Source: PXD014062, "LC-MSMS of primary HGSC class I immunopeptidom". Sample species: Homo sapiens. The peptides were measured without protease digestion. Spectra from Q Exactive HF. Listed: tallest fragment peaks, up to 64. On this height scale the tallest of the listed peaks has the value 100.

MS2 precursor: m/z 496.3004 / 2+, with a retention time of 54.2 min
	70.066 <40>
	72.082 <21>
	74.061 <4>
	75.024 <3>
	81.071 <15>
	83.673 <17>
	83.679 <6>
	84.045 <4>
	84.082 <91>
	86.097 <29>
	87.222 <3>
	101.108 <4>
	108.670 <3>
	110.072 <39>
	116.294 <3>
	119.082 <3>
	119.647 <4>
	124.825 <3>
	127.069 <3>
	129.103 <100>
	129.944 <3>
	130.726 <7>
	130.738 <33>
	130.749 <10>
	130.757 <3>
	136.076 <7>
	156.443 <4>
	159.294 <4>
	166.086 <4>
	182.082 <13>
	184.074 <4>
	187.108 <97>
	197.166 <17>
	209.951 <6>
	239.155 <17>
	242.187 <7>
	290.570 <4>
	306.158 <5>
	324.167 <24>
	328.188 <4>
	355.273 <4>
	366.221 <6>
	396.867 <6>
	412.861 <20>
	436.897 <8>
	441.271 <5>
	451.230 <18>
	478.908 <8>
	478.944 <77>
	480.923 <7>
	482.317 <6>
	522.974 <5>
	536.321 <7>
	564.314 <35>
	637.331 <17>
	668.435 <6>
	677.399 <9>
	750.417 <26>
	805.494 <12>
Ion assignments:
y_2	187.108
y_3	324.167
y_6	637.331
y_7	750.417
b_2	242.187
b_3	355.273
b_6	668.435
b_7	805.494
y_3-18	306.158
a_1	101.108
int(LDV)	328.188
int(LLDV)	441.271
int(DVVH)	451.230
imm. P	70.066
imm. V	72.082
imm. K-17	84.082
imm. L/I	86.097
imm. H	110.072
Proposed sequence: KLLDVVHPA
Estimated probability: 95%
Modified residues: none | Mass error: +0.0 ppm | Explained intensity: 47% | Protein: T-complex protein 1 subunit eta (CCT7, Q99832) | Residues: 67-75 | Protein's organism: Homo sapiens | Order not shown by the fragments: K1-L2, D4-V6, P8-A9